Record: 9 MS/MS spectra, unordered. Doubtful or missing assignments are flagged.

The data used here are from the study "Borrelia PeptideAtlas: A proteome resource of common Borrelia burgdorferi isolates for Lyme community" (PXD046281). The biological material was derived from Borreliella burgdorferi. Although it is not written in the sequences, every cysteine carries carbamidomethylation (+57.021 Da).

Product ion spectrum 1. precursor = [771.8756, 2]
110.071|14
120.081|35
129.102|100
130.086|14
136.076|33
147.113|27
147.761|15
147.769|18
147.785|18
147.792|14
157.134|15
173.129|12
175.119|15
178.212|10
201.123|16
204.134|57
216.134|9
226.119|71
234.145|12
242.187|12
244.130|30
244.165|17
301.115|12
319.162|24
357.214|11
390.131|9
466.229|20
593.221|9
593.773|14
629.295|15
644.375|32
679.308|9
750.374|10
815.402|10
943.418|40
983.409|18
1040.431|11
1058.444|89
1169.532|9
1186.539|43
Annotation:
129.10	y1-H2O
1058.44	y9
204.13	y2
1186.54	y10
943.42	y8
120.08	imm F
136.08	imm Y
244.13	internal KN[+0.9840]
147.11	y1
319.16	y3
466.23	y4
629.30	y5
130.09	y1-NH3
593.77	y10++
301.12	internal N[+0.9840]GQ
242.19	internal IK
357.21	internal IKN[+0.9840]
1040.43	y9-H2O
216.13	internal KN[+0.9840]-CO
Best candidate: [+42.0106]-SIIKN[+0.9840]GQEYFDGK as its M+1 isotope, 90%
Explained intensity: 63% | Residues the ladder does not order: S1-I3, G6-E8

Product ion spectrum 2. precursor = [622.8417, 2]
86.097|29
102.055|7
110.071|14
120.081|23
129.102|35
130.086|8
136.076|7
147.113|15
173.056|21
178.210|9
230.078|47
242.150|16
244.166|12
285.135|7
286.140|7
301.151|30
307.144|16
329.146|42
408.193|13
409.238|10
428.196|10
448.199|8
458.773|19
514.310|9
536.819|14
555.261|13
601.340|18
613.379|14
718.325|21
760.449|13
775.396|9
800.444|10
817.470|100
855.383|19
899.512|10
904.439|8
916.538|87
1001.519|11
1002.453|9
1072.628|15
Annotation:
817.47	y7
916.54	y8
129.10	y1-H2O
120.08	imm F
458.77	y8++
1072.63	y10
147.11	y1
536.82	y10++
613.38	y5
760.45	y6
244.17	y2
800.44	y7-NH3
899.51	y8-NH3
409.24	y7++
514.31	y4
130.09	y1-NH3
102.06	imm E
Best candidate: [+42.0106]-EGVVGFVRNPK as its M+1 isotope, 90%
Explained intensity: 51% | Residues the ladder does not order: G2-V3, R8-N9

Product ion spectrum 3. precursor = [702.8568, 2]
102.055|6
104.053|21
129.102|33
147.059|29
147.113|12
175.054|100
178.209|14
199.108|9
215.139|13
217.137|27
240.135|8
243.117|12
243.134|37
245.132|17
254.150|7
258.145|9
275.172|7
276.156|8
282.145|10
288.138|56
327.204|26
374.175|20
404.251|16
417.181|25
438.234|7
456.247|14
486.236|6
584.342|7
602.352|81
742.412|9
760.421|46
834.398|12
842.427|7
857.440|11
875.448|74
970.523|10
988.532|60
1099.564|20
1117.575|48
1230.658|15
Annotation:
602.35	y5
875.45	y8
988.53	y9
1117.58	y10
760.42	y7
243.13	internal LE
129.10	y1-H2O
327.20	internal PTK
104.05	imm M
1099.56	y10-H2O
404.25	y3
1230.66	y11
456.25	internal PTKE
215.14	internal LE-CO
147.11	y1
857.44	y8-H2O
970.52	y9-H2O
742.41	y7-H2O
199.11	internal TP
258.15	y2-H2O
276.16	y2
584.34	y5-H2O
102.06	imm E
Best candidate: [+42.0106]-MLELDGTPTKEK as its M+1 isotope, 99%
Explained intensity: 62% | Residues the ladder does not order: G6-T7, P8-T9

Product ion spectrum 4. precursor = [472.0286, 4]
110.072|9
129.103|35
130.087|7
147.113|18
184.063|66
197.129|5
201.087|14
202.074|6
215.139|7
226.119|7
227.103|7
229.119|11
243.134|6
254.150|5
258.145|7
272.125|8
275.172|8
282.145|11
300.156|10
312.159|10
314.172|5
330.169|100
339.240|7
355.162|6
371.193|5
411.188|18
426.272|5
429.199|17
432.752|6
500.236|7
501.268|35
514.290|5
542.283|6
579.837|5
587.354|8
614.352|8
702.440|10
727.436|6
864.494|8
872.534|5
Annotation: no ion series assigned
Best candidate: unidentified

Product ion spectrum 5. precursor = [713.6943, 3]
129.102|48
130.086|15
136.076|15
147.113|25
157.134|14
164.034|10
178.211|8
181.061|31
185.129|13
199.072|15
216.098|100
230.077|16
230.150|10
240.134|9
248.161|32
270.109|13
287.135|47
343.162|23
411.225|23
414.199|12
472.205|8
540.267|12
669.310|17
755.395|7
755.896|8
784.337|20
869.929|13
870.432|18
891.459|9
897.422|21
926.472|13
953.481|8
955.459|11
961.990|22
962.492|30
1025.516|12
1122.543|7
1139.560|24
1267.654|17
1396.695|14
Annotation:
216.10	b2
129.10	y1-H2O
287.14	b3
248.16	y2
962.49	y16++ isotope
147.11	y1
1139.56	y9
343.16	internal LND
411.23	y3
961.99	y16++
897.42	y7
784.34	y6
870.43	y14++ isotope
669.31	y5
1267.65	y10
230.08	internal ND
130.09	y1-NH3
199.07	b2-NH3
136.08	imm Y
157.13	internal AL-CO
1396.70	y11
185.13	internal AL
926.47	y15++
270.11	b3-NH3
869.93	y14++
414.20	internal ALND
540.27	y4
1025.52	y8
230.15	y2-H2O
953.48	y16-NH3++
755.90	y12++ isotope
472.21	internal NDLE
755.40	y12++
1122.54	y9-NH3
Best candidate: SQALNDLEKNKLDEEYTK as its M+1 isotope, 90%
Explained intensity: 90% | Residues the ladder does not order: S1-Q2, N5-D6

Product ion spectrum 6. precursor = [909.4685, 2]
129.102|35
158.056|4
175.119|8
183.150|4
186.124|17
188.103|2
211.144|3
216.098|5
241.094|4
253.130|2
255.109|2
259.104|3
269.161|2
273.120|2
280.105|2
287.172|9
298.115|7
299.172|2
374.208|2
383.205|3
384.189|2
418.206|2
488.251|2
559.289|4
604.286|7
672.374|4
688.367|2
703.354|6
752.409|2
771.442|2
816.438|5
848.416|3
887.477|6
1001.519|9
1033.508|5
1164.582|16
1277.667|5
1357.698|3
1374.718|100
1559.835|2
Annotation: no ion series assigned
Best candidate: not identified

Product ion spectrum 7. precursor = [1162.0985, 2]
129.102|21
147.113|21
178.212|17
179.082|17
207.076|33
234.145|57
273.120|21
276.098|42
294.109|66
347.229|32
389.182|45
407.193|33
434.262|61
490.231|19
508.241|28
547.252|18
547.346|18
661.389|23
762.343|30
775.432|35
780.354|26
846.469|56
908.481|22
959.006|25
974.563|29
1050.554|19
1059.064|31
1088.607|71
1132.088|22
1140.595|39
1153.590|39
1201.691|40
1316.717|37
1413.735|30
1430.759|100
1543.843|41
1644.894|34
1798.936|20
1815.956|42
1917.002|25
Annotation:
1430.76	y13
1088.61	y10
434.26	y4
234.15	y2
846.47	y8
1815.96	y17
1543.84	y14
1201.69	y11
1316.72	y12
775.43	y7
1644.89	y15
347.23	y3
1059.06	y20++
1413.74	y13-NH3
974.56	y9
959.01	y18++
1917.00	y18
661.39	y6
908.48	y17++
129.10	y1-H2O
147.11	y1
273.12	internal TGN
1798.94	y17-NH3
1050.55	y20-NH3++
547.35	y5
Best candidate: [+42.0106]-YSLTGNTINDINKANNLSLSK as its M+1 isotope, 99%
Explained intensity: 66% | Residues the ladder does not order: S2-L3, G5-N6

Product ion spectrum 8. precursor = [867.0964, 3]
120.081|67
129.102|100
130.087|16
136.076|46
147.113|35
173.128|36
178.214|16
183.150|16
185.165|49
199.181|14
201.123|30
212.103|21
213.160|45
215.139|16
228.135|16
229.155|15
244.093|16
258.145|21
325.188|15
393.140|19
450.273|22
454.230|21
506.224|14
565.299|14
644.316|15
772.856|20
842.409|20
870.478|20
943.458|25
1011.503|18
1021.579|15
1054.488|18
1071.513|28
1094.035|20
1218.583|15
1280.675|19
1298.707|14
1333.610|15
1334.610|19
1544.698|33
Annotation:
129.10	y1-H2O
120.08	imm F
185.17	a2
136.08	imm Y
213.16	b2
173.13	internal IS-CO
147.11	y1
1544.70	y13
201.12	internal IS
1071.51	y9
943.46	y8
450.27	y4
454.23	internal PINE
212.10	internal PN
772.86	y13++
842.41	y7
1334.61	y11 isotope
393.14	internal NYD
1054.49	y9-NH3
228.14	internal IN
244.09	internal NE
130.09	y1-NH3
325.19	internal PIN
229.16	y2-NH3
1218.58	y10
1333.61	y11
565.30	y5
Best candidate: VIISTSPINEPNN[+0.9840]FQTNYDGFVK as its M+1 isotope, 90%
Explained intensity: 78% | Residues the ladder does not order: V1-I2, I3-E10, P11-N12, N17-Y18, G20-V22

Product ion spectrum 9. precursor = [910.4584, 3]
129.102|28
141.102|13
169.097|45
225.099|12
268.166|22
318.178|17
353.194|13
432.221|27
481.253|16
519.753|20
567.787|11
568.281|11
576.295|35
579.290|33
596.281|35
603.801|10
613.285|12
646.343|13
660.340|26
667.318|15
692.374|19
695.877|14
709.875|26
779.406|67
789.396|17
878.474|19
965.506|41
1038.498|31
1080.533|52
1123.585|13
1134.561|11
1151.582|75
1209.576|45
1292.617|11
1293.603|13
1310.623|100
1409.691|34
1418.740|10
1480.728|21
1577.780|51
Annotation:
1310.62	y12
1151.58	b10
779.41	y7
1080.53	y10
1577.78	y15
1209.58	y11
169.10	internal PA
965.51	y9
596.28	b5
576.30	b10++
1409.69	y13
579.29	y5
1038.50	b9
129.10	y1-H2O
432.22	y4
709.88	b13++
660.34	b12++
268.17	internal PAV
1480.73	y14
519.75	b9++
692.37	y6
878.47	y8
789.40	y15++
318.18	y3
481.25	b4
667.32	b6
141.10	internal PA-CO
1293.60	y12-NH3
1123.59	a10
353.19	b3
613.29	internal PAVTED
225.10	internal SH
1134.56	b10-NH3
567.79	b10-NH3++
1292.62	y12-H2O
568.28	a5
1418.74	b13
Best candidate: KSHQN[+0.9840]AKQDLPAVTEDSVSLFNGNK as its M+1 isotope, 98%
Explained intensity: 97% | Residues the ladder does not order: K1-H3, K7-D9, G23-K25